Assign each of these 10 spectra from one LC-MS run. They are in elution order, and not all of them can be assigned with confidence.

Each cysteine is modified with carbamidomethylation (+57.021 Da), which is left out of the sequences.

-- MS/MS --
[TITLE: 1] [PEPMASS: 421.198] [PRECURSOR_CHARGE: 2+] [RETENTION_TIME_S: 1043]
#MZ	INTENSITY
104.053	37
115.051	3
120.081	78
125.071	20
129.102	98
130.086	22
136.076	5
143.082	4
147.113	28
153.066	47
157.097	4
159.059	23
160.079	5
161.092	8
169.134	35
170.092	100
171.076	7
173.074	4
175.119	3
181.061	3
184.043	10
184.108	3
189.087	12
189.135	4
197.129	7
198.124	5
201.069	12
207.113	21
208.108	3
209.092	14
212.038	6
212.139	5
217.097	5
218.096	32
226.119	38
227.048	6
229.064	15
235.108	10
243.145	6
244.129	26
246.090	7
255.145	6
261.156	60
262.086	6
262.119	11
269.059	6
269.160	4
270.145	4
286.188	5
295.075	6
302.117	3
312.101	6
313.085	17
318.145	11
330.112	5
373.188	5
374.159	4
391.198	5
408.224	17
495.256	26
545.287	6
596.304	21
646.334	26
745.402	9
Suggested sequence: NMTSFNK
Match confidence: probable, 90%
Alternatives: none found
Ions assigned: 104.053 immonium M, 120.081 immonium F, 129.102 y1-H2O, 130.086 y1-NH3, 147.113 y1, 218.096 a2, 229.064 b2-NH3, 243.145 y2-H2O, 244.129 y2-NH3, 246.090 b2, 261.156 y2, 330.112 b3-NH3, 391.198 y3-NH3, 408.224 y3, 495.256 y4, 596.304 y5

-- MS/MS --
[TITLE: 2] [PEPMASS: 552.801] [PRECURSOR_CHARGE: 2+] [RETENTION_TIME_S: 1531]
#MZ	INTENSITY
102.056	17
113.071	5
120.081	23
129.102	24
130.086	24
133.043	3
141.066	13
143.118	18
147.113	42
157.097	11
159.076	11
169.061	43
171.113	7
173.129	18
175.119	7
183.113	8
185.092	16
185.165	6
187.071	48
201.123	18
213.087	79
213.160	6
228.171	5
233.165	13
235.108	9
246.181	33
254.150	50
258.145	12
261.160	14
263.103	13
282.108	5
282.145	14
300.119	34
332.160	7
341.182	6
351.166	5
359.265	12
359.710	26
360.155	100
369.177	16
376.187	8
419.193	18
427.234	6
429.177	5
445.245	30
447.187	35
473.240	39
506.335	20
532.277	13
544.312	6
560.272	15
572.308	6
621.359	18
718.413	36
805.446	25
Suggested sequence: EGISPDFIVK
Match confidence: secure, 99%
Alternatives: none found
Ions assigned: 102.056 a1, 120.081 immonium F, 129.102 y1-H2O, 130.086 y1-NH3, 147.113 y1, 159.076 a2, 169.061 b2-H2O, 187.071 b2, 228.171 y2-H2O, 246.181 y2, 258.145 int GIS, 282.108 int SPD-H2O, 282.145 b3-H2O, 300.119 int SPD, 359.265 y3, 359.710 y6^2, 360.155 int PDF, 369.177 b4-H2O, 376.187 int DFI, 447.187 int SPDF, 473.240 int PDFI, 506.335 y4, 572.308 int PDFIV, 621.359 y5, 718.413 y6, 805.446 y7

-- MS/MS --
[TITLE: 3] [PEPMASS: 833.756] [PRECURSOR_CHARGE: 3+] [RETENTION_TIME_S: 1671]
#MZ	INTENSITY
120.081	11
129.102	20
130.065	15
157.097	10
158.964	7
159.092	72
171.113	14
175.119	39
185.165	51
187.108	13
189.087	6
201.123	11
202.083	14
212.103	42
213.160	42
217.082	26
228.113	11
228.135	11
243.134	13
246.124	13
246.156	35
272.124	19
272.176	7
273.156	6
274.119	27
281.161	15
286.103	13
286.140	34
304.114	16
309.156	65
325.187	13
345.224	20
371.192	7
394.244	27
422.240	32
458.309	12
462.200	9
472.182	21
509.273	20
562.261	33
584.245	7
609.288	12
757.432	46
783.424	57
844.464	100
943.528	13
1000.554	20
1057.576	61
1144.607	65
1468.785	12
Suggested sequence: TDSWLETTPPNISGGVSGNQLVAR
Match confidence: secure, 99%
Alternatives: none found
Ions assigned: 129.102 int GV-CO, 157.097 int GV, 159.092 immonium W, 171.113 int VA, 175.119 y1, 185.165 int LV-CO, 187.108 int VS, 189.087 a2, 201.123 int IS, 202.083 int SGG, 212.103 int PN, 213.160 int LV, 217.082 b2, 228.135 int NI, 243.134 int LE, 246.124 int SW-CO, 246.156 y2, 274.119 int SW, 286.103 b3-H2O, 304.114 b3, 309.156 int PPN, 325.187 int PNI, 345.224 y3, 422.240 int PPNI, 458.309 y4, 472.182 b4-H2O, 509.273 int PPNIS, 757.432 y7, 783.424 y16^2, 844.464 y8, 943.528 y9, 1000.554 y10, 1057.576 y11, 1144.607 y12, 1468.785 y15

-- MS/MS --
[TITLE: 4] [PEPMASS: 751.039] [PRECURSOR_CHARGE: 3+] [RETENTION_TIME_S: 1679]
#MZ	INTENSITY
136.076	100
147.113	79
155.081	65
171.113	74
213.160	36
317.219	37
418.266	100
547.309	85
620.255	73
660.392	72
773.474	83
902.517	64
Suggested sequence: EAPTYEELSNSQELLETGIK
Match confidence: probable, 90%
Alternatives: none found
Ions assigned: 136.076 immonium Y, 147.113 y1, 171.113 int GI, 317.219 y3, 418.266 y4, 547.309 y5, 620.255 int PTYEE, 660.392 y6, 773.474 y7, 902.517 y8

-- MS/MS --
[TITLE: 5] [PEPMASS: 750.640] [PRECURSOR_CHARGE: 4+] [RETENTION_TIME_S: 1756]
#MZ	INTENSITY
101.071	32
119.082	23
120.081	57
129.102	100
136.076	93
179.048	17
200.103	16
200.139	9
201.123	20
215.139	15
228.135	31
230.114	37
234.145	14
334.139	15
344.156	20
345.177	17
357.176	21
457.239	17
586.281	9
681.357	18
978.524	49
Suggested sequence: TQNIELTAQYDFADLGLKPSLGYVQSK
Match confidence: probable, 90%
Alternatives: none found
Ions assigned: 101.071 immonium Q, 120.081 immonium F, 129.102 y1-H2O, 136.076 immonium Y, 200.103 int AQ, 200.139 int NI-CO, 201.123 int SL, 215.139 int LT, 228.135 int NI, 230.114 b2, 234.145 y2, 334.139 int DFA, 344.156 b3, 345.177 y3-NH3, 357.176 int NIE, 457.239 b4, 586.281 b5, 681.357 y6, 978.524 y9

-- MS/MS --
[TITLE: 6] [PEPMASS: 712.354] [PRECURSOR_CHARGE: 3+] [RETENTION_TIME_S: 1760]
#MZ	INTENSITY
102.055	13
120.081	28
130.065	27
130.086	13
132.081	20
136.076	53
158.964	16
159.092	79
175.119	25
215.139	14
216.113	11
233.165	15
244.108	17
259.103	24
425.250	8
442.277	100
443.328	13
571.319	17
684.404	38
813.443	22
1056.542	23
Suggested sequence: SNGITNTDYLGWEIEPGIR
Match confidence: probable, 90%
Alternatives: none found
Ions assigned: 102.055 immonium E, 136.076 immonium Y, 159.092 immonium W, 175.119 y1, 215.139 int IT, 216.113 int GW-CO, 244.108 int GW, 259.103 b3, 425.250 y4-NH3, 442.277 y4, 571.319 y5, 684.404 y6, 813.443 y7, 1056.542 y9

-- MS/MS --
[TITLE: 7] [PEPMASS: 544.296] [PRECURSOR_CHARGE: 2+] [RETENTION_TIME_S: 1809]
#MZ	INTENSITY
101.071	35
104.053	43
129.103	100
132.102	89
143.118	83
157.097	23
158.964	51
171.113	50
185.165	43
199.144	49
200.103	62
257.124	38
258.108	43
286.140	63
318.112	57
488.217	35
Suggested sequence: VADAMLAQGVL
Match confidence: probable, 90%
Alternatives: none found
Ions assigned: 101.071 immonium Q, 104.053 immonium M, 129.103 int GV-CO, 132.102 y1, 143.118 a2, 157.097 int GV, 171.113 b2, 200.103 int AQ, 257.124 int AQG, 258.108 int ADA, 286.140 b3, 318.112 int DAM, 488.217 b5

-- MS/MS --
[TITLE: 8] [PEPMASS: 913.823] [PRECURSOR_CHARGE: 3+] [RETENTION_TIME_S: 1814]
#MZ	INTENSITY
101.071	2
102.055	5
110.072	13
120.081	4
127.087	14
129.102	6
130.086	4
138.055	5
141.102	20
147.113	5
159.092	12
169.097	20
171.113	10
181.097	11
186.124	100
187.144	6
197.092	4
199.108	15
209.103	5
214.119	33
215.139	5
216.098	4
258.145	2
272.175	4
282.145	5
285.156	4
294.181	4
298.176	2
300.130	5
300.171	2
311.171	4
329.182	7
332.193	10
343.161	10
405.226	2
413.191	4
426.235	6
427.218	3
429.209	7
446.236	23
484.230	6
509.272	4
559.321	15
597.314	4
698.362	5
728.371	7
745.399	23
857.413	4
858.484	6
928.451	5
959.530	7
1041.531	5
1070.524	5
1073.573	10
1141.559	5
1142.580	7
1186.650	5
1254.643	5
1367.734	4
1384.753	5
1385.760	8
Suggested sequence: NVETTLFQHAITPTLNTLWINGQK
Match confidence: secure, 99%
Alternatives: none found
Ions assigned: 101.071 immonium Q, 102.055 immonium E, 110.072 immonium H, 120.081 immonium F, 129.102 y1-H2O, 130.086 y1-NH3, 147.113 y1, 159.092 immonium W, 171.113 int TP-CO, 181.097 int TP-H2O, 186.124 a2, 187.144 int TL-CO, 197.092 b2-NH3, 199.108 int TP, 209.103 int HA, 214.119 b2, 215.139 int TL, 216.098 int NT, 258.145 y2-NH3, 272.175 int LW-CO, 285.156 int ING, 300.130 int NGQ, 300.171 int LW, 311.171 int TLN-H2O, 329.182 int TLN, 332.193 y3, 343.161 b3, 413.191 int FQH, 426.235 int PTLN, 429.209 y4-NH3, 446.236 y4, 484.230 int FQHA, 559.321 y5, 728.371 y6-NH3, 745.399 y6, 858.484 y7, 959.530 y8, 1070.524 b9, 1073.573 y9, 1141.559 b10, 1186.650 y10, 1254.643 b11, 1367.734 y12-NH3, 1384.753 y12, 1385.760 y12 isotope

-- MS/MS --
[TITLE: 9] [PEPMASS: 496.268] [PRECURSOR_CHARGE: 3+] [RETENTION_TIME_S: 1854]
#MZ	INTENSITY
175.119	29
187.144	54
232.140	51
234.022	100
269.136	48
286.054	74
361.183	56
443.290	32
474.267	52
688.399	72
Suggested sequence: GNTGENLLTLLEGR
Match confidence: probable, 90%
Alternatives: none found
Ions assigned: 175.119 y1, 232.140 y2, 361.183 y3, 474.267 y4, 688.399 y6

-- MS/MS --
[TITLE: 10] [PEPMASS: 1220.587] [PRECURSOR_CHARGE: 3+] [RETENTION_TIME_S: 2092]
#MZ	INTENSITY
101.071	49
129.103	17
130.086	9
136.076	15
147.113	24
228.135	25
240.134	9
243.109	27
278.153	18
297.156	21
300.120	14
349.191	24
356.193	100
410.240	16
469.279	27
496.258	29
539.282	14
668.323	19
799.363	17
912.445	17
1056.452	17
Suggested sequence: LNQLPAAGIEEMLLSTESYSGANTLNNNSMFAMK
Match confidence: uncertain, 60%
Alternatives: none found
Ions assigned: 101.071 immonium Q, 129.103 y1-H2O, 130.086 y1-NH3, 136.076 immonium Y, 147.113 y1, 228.135 b2, 240.134 int PAA, 243.109 int NQ, 278.153 y2, 297.156 int PAAG, 349.191 y3, 356.193 b3, 410.240 int QLPA, 469.279 b4, 496.258 y4, 539.282 int PAAGIE, 1056.452 y9

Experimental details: Digestion was done with trypsin. MS/MS acquired on Q Exactive.